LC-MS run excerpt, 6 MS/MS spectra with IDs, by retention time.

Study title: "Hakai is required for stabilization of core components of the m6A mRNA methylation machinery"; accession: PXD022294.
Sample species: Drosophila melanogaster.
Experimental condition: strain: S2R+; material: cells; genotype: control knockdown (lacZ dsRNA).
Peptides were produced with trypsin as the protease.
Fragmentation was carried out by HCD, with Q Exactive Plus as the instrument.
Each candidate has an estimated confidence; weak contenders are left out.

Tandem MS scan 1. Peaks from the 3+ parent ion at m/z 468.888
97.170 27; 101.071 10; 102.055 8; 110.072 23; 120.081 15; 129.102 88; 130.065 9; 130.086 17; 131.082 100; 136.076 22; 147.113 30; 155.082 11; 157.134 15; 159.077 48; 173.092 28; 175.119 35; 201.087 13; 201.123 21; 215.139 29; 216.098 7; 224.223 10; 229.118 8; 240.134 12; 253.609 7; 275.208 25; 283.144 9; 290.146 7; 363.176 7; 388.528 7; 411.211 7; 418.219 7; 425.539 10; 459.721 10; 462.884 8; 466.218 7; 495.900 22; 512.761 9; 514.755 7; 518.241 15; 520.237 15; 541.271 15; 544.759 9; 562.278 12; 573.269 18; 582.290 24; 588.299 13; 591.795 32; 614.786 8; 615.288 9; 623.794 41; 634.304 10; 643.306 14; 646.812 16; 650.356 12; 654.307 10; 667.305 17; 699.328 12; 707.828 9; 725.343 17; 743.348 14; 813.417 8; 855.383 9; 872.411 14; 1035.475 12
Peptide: SATGM(+15.99)QYM(+15.99)IDKK, confident
Modifications: oxidation on M5 and oxidation on M8; Chemical formula: C58H97N15O21S2; Bonds covered: 7 of 11
Fragment annotation:
97.170 27 <unassigned>; 101.071 10 <Q immonium>; 102.055 8 <unassigned>; 110.072 23 <unassigned>; 120.081 15 <unassigned>; 129.102 88 <y1-H2O>; 130.065 9 <unassigned>; 130.086 17 <y1-NH3>; 131.082 100 <a2>; 136.076 22 <Y immonium>; 147.113 30 <y1>; 155.082 11 <unassigned>; 157.134 15 <unassigned>; 159.077 48 <b2>; 173.092 28 <unassigned>; 175.119 35 <unassigned>; 201.087 13 <unassigned>; 201.123 21 <unassigned>; 215.139 29 <unassigned>; 216.098 7 <unassigned>; 224.223 10 <unassigned>; 229.118 8 <unassigned>; 240.134 12 <unassigned>; 253.609 7 <unassigned>; 275.208 25 <y2>; 283.144 9 <unassigned>; 290.146 7 <unassigned>; 363.176 7 <unassigned>; 388.528 7 <unassigned>; 411.211 7 <unassigned>; 418.219 7 <unassigned>; 425.539 10 <unassigned>; 459.721 10 <unassigned>; 462.884 8 <parent-H2O+++>; 466.218 7 <unassigned>; 495.900 22 <unassigned>; 512.761 9 <y8-CH4SO++>; 514.755 7 <unassigned>; 518.241 15 <unassigned>; 520.237 15 <unassigned>; 541.271 15 <y9-CH4SO++>; 544.759 9 <y8++>; 562.278 12 <unassigned>; 573.269 18 <y9++>; 582.290 24 <unassigned>; 588.299 13 <unassigned>; 591.795 32 <y10-CH4SO++>; 614.786 8 <y10-H2O++>; 615.288 9 <y10-H2O++ isotope>; 623.794 41 <y10++>; 634.304 10 <unassigned>; 643.306 14 <unassigned>; 646.812 16 <unassigned>; 650.356 12 <y5>; 654.307 10 <unassigned>; 667.305 17 <unassigned>; 699.328 12 <unassigned>; 707.828 9 <unassigned>; 725.343 17 <unassigned>; 743.348 14 <unassigned>; 813.417 8 <y6>; 855.383 9 <unassigned>; 872.411 14 <unassigned>; 1035.475 12 <unassigned>

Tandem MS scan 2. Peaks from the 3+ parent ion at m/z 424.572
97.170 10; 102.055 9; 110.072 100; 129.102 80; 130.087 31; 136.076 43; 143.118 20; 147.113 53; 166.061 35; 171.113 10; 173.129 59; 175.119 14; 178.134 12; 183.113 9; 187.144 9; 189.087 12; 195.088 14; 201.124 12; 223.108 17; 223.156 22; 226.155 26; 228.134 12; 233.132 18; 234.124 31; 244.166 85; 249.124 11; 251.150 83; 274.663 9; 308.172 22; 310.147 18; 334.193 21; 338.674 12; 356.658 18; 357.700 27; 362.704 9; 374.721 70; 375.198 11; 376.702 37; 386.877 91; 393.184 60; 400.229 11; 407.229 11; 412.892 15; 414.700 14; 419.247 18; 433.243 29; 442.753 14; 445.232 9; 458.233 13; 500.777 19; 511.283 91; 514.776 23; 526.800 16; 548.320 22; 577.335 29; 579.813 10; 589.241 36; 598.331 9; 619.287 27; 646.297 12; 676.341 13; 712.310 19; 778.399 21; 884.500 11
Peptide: LHHGLHGLYPK, confident
Modifications: none; Chemical formula: C60H90N18O13; Bonds covered: 10 of 10
Fragment annotation:
97.170 10 <unassigned>; 102.055 9 <unassigned>; 110.072 100 <H immonium>; 129.102 80 <y1-H2O>; 130.087 31 <y1-NH3>; 136.076 43 <Y immonium>; 143.118 20 <int. GL-CO>; 147.113 53 <y1>; 166.061 35 <unassigned>; 171.113 10 <int. GL>; 173.129 59 <unassigned>; 175.119 14 <unassigned>; 178.134 12 <unassigned>; 183.113 9 <unassigned>; 187.144 9 <unassigned>; 189.087 12 <unassigned>; 195.088 14 <int. HG>; 201.124 12 <unassigned>; 223.108 17 <unassigned>; 223.156 22 <a2>; 226.155 26 <y2-H2O>; 228.134 12 <unassigned>; 233.132 18 <unassigned>; 234.124 31 <unassigned>; 244.166 85 <y2>; 249.124 11 <unassigned>; 251.150 83 <b2>; 274.663 9 <unassigned>; 308.172 22 <int. HGL>; 310.147 18 <unassigned>; 334.193 21 <unassigned>; 338.674 12 <unassigned>; 356.658 18 <unassigned>; 357.700 27 <y6++>; 362.704 9 <unassigned>; 374.721 70 <unassigned>; 375.198 11 <unassigned>; 376.702 37 <b7++>; 386.877 91 <y10+++>; 393.184 60 <unassigned>; 400.229 11 <unassigned>; 407.229 11 <y3>; 412.892 15 <unassigned>; 414.700 14 <unassigned>; 419.247 18 <unassigned>; 433.243 29 <b8++>; 442.753 14 <y8++>; 445.232 9 <b4>; 458.233 13 <unassigned>; 500.777 19 <unassigned>; 511.283 91 <y9++>; 514.776 23 <b9++>; 526.800 16 <unassigned>; 548.320 22 <unassigned>; 577.335 29 <y5>; 579.813 10 <y10++>; 589.241 36 <unassigned>; 598.331 9 <unassigned>; 619.287 27 <unassigned>; 646.297 12 <unassigned>; 676.341 13 <unassigned>; 712.310 19 <unassigned>; 778.399 21 <unassigned>; 884.500 11 <y8>

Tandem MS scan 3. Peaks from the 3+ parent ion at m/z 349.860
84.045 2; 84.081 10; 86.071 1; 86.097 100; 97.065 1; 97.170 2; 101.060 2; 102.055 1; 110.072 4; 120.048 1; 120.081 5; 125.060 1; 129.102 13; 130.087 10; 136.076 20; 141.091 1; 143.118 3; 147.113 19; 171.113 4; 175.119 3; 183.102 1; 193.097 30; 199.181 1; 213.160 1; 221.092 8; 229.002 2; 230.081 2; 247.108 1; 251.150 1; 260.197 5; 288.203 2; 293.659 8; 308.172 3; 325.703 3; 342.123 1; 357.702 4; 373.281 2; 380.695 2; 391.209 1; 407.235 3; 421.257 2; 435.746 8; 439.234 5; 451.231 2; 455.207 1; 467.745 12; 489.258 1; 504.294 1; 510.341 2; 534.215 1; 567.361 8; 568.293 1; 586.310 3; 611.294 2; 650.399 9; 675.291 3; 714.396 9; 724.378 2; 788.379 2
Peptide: LGYM(+15.99)GHLIK, confident
Modifications: oxidation on M4; Chemical formula: C48H78N12O12S; Bonds covered: 8 of 8
Fragment annotation:
84.045 2 <unassigned>; 84.081 10 <K-NH3 immonium>; 86.071 1 <unassigned>; 86.097 100 <L/I immonium>; 97.065 1 <unassigned>; 97.170 2 <unassigned>; 101.060 2 <unassigned>; 102.055 1 <unassigned>; 110.072 4 <H immonium>; 120.048 1 <unassigned>; 120.081 5 <unassigned>; 125.060 1 <unassigned>; 129.102 13 <y1-H2O>; 130.087 10 <y1-NH3>; 136.076 20 <Y immonium>; 141.091 1 <unassigned>; 143.118 3 <a2>; 147.113 19 <y1>; 171.113 4 <b2>; 175.119 3 <unassigned>; 183.102 1 <unassigned>; 193.097 30 <int. GY-CO>; 199.181 1 <unassigned>; 213.160 1 <unassigned>; 221.092 8 <int. GY>; 229.002 2 <unassigned>; 230.081 2 <unassigned>; 247.108 1 <unassigned>; 251.150 1 <int. HL>; 260.197 5 <y2>; 288.203 2 <unassigned>; 293.659 8 <unassigned>; 308.172 3 <int. GHL>; 325.703 3 <y6-CH4SO++>; 342.123 1 <int. M(+15.99)GH>; 357.702 4 <y6++>; 373.281 2 <y3>; 380.695 2 <unassigned>; 391.209 1 <unassigned>; 407.235 3 <y7-CH4SO++>; 421.257 2 <int. GHLI>; 435.746 8 <y8-CH4SO++>; 439.234 5 <y7++>; 451.231 2 <b8++>; 455.207 1 <int. M(+15.99)GHL>; 467.745 12 <y8++>; 489.258 1 <unassigned>; 504.294 1 <unassigned>; 510.341 2 <y4>; 534.215 1 <unassigned>; 567.361 8 <y5>; 568.293 1 <unassigned>; 586.310 3 <unassigned>; 611.294 2 <b6-CH4SO>; 650.399 9 <y6-CH4SO>; 675.291 3 <b6>; 714.396 9 <y6>; 724.378 2 <b7-CH4SO>; 788.379 2 <b7>

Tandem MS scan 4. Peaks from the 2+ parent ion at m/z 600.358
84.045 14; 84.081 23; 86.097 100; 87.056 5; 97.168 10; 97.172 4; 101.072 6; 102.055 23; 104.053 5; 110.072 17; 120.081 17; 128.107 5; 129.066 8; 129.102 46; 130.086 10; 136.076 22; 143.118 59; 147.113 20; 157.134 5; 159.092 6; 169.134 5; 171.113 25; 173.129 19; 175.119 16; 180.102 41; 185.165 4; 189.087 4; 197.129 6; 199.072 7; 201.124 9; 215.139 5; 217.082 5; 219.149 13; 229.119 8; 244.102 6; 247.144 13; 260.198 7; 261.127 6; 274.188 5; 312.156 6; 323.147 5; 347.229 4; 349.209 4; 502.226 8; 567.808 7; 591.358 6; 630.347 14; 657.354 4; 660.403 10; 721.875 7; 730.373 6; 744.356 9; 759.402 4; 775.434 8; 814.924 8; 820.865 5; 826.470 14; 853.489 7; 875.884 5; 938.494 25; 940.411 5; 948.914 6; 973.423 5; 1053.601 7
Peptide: ARAQALLESLK, probable
Modifications: none; Chemical formula: C52H94N16O16; Bonds covered: 3 of 10
Fragment annotation:
84.045 14 <E-H2O immonium>; 84.081 23 <K-NH3 immonium>; 86.097 100 <L/I immonium>; 87.056 5 <unassigned>; 97.168 10 <unassigned>; 97.172 4 <unassigned>; 101.072 6 <Q immonium>; 102.055 23 <E immonium>; 104.053 5 <unassigned>; 110.072 17 <unassigned>; 120.081 17 <unassigned>; 128.107 5 <unassigned>; 129.066 8 <unassigned>; 129.102 46 <y1-H2O>; 130.086 10 <y1-NH3>; 136.076 22 <unassigned>; 143.118 59 <unassigned>; 147.113 20 <y1>; 157.134 5 <unassigned>; 159.092 6 <unassigned>; 169.134 5 <unassigned>; 171.113 25 <unassigned>; 173.129 19 <unassigned>; 175.119 16 <unassigned>; 180.102 41 <unassigned>; 185.165 4 <unassigned>; 189.087 4 <unassigned>; 197.129 6 <unassigned>; 199.072 7 <unassigned>; 201.124 9 <unassigned>; 215.139 5 <unassigned>; 217.082 5 <unassigned>; 219.149 13 <unassigned>; 229.119 8 <unassigned>; 244.102 6 <unassigned>; 247.144 13 <unassigned>; 260.198 7 <y2>; 261.127 6 <unassigned>; 274.188 5 <unassigned>; 312.156 6 <unassigned>; 323.147 5 <unassigned>; 347.229 4 <y3>; 349.209 4 <unassigned>; 502.226 8 <unassigned>; 567.808 7 <unassigned>; 591.358 6 <parent-H2O++>; 630.347 14 <unassigned>; 657.354 4 <unassigned>; 660.403 10 <unassigned>; 721.875 7 <unassigned>; 730.373 6 <unassigned>; 744.356 9 <unassigned>; 759.402 4 <unassigned>; 775.434 8 <unassigned>; 814.924 8 <unassigned>; 820.865 5 <unassigned>; 826.470 14 <unassigned>; 853.489 7 <b8>; 875.884 5 <unassigned>; 938.494 25 <unassigned>; 940.411 5 <unassigned>; 948.914 6 <unassigned>; 973.423 5 <unassigned>; 1053.601 7 <b10>

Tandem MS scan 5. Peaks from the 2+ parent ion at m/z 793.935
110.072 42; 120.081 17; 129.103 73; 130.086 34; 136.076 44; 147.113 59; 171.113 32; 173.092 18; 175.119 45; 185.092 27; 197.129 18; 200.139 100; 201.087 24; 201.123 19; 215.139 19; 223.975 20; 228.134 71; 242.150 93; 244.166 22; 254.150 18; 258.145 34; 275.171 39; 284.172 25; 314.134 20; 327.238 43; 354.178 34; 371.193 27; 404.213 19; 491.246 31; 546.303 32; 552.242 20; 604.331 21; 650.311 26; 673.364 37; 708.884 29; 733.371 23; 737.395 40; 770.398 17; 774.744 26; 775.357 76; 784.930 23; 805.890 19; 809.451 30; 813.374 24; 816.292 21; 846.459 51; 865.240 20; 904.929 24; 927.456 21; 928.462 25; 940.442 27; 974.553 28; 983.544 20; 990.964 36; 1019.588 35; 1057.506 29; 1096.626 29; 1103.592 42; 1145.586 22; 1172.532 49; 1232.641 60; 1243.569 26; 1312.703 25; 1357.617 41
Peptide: IGAIEEKLELSEQK, confident
Modifications: none; Chemical formula: C69H119N17O25; Bonds covered: 13 of 13
Fragment annotation:
110.072 42 <unassigned>; 120.081 17 <unassigned>; 129.103 73 <y1-H2O>; 130.086 34 <y1-NH3>; 136.076 44 <unassigned>; 147.113 59 <y1>; 171.113 32 <b2>; 173.092 18 <unassigned>; 175.119 45 <unassigned>; 185.092 27 <unassigned>; 197.129 18 <unassigned>; 200.139 100 <unassigned>; 201.087 24 <unassigned>; 201.123 19 <unassigned>; 215.139 19 <unassigned>; 223.975 20 <unassigned>; 228.134 71 <unassigned>; 242.150 93 <b3>; 244.166 22 <unassigned>; 254.150 18 <unassigned>; 258.145 34 <y2-NH3>; 275.171 39 <y2>; 284.172 25 <unassigned>; 314.134 20 <unassigned>; 327.238 43 <unassigned>; 354.178 34 <unassigned>; 371.193 27 <int. GAIE>; 404.213 19 <y3>; 491.246 31 <y4>; 546.303 32 <unassigned>; 552.242 20 <unassigned>; 604.331 21 <y5>; 650.311 26 <unassigned>; 673.364 37 <y11++>; 708.884 29 <y12++>; 733.371 23 <y6>; 737.395 40 <y13++>; 770.398 17 <unassigned>; 774.744 26 <unassigned>; 775.357 76 <unassigned>; 784.930 23 <parent-H2O++>; 805.890 19 <unassigned>; 809.451 30 <unassigned>; 813.374 24 <unassigned>; 816.292 21 <unassigned>; 846.459 51 <y7>; 865.240 20 <unassigned>; 904.929 24 <unassigned>; 927.456 21 <unassigned>; 928.462 25 <unassigned>; 940.442 27 <unassigned>; 974.553 28 <y8>; 983.544 20 <b9>; 990.964 36 <unassigned>; 1019.588 35 <unassigned>; 1057.506 29 <unassigned>; 1096.626 29 <b10>; 1103.592 42 <y9>; 1145.586 22 <unassigned>; 1172.532 49 <unassigned>; 1232.641 60 <y10>; 1243.569 26 <unassigned>; 1312.703 25 <b12>; 1357.617 41 <unassigned>

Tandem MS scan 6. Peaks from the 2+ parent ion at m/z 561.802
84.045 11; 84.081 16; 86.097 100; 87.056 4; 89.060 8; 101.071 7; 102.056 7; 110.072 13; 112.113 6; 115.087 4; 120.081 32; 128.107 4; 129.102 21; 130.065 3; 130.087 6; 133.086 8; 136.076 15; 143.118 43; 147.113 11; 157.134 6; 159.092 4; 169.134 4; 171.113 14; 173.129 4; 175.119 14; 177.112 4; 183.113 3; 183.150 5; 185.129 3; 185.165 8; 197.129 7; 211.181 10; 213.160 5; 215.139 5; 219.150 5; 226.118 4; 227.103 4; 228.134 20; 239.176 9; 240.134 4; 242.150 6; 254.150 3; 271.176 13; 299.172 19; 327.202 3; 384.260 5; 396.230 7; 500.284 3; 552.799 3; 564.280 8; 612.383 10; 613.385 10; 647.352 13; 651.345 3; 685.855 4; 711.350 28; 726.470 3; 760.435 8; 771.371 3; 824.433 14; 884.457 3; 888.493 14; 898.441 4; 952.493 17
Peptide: GIGAIFEM(+15.99)LR, confident
Modifications: oxidation on M8; Chemical formula: C50H83N13O14S; Bonds covered: 6 of 9
Fragment annotation:
84.045 11 <E-H2O immonium>; 84.081 16 <unassigned>; 86.097 100 <L/I immonium>; 87.056 4 <unassigned>; 89.060 8 <unassigned>; 101.071 7 <unassigned>; 102.056 7 <E immonium>; 110.072 13 <unassigned>; 112.113 6 <unassigned>; 115.087 4 <unassigned>; 120.081 32 <F immonium>; 128.107 4 <unassigned>; 129.102 21 <unassigned>; 130.065 3 <unassigned>; 130.087 6 <unassigned>; 133.086 8 <unassigned>; 136.076 15 <unassigned>; 143.118 43 <a2>; 147.113 11 <unassigned>; 157.134 6 <int. AI-CO>; 159.092 4 <unassigned>; 169.134 4 <unassigned>; 171.113 14 <b2>; 173.129 4 <unassigned>; 175.119 14 <y1>; 177.112 4 <unassigned>; 183.113 3 <unassigned>; 183.150 5 <unassigned>; 185.129 3 <int. AI>; 185.165 8 <unassigned>; 197.129 7 <unassigned>; 211.181 10 <unassigned>; 213.160 5 <unassigned>; 215.139 5 <unassigned>; 219.150 5 <unassigned>; 226.118 4 <unassigned>; 227.103 4 <unassigned>; 228.134 20 <b3>; 239.176 9 <unassigned>; 240.134 4 <unassigned>; 242.150 6 <int. IGA>; 254.150 3 <unassigned>; 271.176 13 <y2-NH3>; 299.172 19 <b4>; 327.202 3 <unassigned>; 384.260 5 <unassigned>; 396.230 7 <unassigned>; 500.284 3 <y4-CH4SO>; 552.799 3 <parent-H2O++>; 564.280 8 <y4>; 612.383 10 <unassigned>; 613.385 10 <unassigned>; 647.352 13 <y5-CH4SO>; 651.345 3 <unassigned>; 685.855 4 <unassigned>; 711.350 28 <y5>; 726.470 3 <unassigned>; 760.435 8 <y6-CH4SO>; 771.371 3 <unassigned>; 824.433 14 <y6>; 884.457 3 <unassigned>; 888.493 14 <y8-CH4SO>; 898.441 4 <unassigned>; 952.493 17 <y8>